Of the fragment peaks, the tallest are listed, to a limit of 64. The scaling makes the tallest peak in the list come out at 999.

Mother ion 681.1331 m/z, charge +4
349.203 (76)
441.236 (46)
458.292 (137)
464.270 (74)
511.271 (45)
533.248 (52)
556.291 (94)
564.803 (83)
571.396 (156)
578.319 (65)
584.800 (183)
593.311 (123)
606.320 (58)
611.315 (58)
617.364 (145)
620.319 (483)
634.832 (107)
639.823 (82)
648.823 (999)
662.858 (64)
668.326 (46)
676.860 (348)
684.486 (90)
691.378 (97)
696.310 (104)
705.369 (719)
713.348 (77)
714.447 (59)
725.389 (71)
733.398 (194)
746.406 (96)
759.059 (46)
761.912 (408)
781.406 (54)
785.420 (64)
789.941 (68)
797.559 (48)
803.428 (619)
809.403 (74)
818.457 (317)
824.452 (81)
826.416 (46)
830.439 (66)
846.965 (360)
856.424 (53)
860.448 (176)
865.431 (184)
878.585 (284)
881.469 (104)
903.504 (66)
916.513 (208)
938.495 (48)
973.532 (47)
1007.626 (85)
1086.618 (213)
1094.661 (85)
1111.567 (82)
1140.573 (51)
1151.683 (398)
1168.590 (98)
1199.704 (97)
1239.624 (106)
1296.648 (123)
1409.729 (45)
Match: RLGHNFVGTE(cam)QILLGLIGEGTGIAAK
Confidence: medium
Precursor neutral mass: 2720.503 Da
Peak annotations: 441.236 (b8++); 464.270 (b4); 578.319 (b5); 584.800 (b10++); 617.364 (y7); 639.823 (b11-H2O++); 648.823 (b11++); 705.369 (b12++); 725.389 (b6); 746.406 (y8); 761.912 (b13++); 785.420 (y9-H2O); 803.428 (y9); 818.457 (b14++); 824.452 (b7); 846.965 (b15++); 881.469 (b8); 903.504 (b16++); 916.513 (y10); 1086.618 (y12); 1168.590 (b10); 1199.704 (y13); 1296.648 (b11); 1409.729 (b12)

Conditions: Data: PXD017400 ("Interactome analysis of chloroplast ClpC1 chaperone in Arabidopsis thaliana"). The sample derives from Arabidopsis thaliana. In vivo substrate trapping of the chloroplast chaperone CLPC1 in Arabidopsis thaliana. Rosette leaf extracts from plants expressing STREPII-tagged CLPC1 wild type or a Walker B trap mutant were affinity purified and analysed by gel-slice LC-MS/MS to find enriched interactors. Sample conditions: material: rosette leaf, StrepTactin affinity eluate. The enzyme used for digestion was trypsin. The instrument used was Q Exactive.